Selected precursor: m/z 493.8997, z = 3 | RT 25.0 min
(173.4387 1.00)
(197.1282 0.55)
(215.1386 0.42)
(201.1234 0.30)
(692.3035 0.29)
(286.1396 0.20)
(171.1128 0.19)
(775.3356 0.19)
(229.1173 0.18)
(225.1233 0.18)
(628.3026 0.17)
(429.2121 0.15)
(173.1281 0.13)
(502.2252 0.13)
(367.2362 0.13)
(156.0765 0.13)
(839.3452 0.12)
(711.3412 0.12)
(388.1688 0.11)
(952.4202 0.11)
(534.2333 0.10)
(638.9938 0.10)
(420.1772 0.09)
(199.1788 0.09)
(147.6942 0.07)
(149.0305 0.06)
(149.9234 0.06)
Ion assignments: y(6) = 692.3035, y(7) +M(ox) = 839.3452, y(7)²⁺ = 420.1772, y(8) +L = 952.4202, y(9)²⁺ +D = 534.2333, b(2)-H2O = 225.1233, a(2) = 215.1386, internal-GID = 286.1396
Sequences that fit:
1. ELGIDLM(ox)SM(ox)SSHK - 90%
Mods: oxidation on M7 and oxidation on M9; Calculated monoisotopic mass: 1478.6745 Da; Precursor mass error: +1.9 ppm; Cleavages seen: 4 of 12; Observed mass: 1478.677 Da; Stretches of unproven order: E1-I4, S8-K13

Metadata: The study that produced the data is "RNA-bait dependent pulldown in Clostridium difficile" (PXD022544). Source organism: Clostridioides difficile 630. The sample: strain: 630; material: cell lysate; extract: RNA-bait pull-down eluate (streptavidin beads). Protein digestion was performed with trypsin. Which instrument and fragmentation? Orbitrap Fusion and HCD.